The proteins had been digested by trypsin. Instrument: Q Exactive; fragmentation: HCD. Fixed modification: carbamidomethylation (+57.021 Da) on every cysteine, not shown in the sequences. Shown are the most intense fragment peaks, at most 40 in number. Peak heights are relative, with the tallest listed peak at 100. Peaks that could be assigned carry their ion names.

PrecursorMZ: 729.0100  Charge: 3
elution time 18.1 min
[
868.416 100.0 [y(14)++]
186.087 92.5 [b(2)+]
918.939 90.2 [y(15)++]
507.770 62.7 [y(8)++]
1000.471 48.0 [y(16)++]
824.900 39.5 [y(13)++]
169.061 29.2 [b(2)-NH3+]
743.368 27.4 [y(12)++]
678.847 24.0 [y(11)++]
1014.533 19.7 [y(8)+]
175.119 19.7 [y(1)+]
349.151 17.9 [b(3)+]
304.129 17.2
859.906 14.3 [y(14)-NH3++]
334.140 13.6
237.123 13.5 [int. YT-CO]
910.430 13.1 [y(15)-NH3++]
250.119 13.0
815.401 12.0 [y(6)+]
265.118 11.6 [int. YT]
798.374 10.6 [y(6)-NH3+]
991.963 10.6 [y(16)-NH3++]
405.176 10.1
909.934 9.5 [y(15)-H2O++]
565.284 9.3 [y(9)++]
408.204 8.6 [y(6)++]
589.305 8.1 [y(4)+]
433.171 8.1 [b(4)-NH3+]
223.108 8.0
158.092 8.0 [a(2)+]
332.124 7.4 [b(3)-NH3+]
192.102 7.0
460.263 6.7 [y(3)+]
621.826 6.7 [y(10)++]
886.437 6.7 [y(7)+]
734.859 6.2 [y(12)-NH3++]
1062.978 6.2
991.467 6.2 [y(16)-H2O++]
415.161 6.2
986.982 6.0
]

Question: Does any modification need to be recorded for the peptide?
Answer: None to report.

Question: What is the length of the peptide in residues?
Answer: 18 amino acid residues.

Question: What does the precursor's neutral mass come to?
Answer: From (m/z − 1.00728) × 3 we get 2184.008 Da.

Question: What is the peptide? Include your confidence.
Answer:
#1 ANYTSYENIDKAPEERER | near certain, 99%

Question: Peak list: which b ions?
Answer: b2 and b3.

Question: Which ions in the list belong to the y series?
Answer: y1, y3, y4, y6, y7, y8, y9, y10, y11, y12, y13, y14, y15 and y16.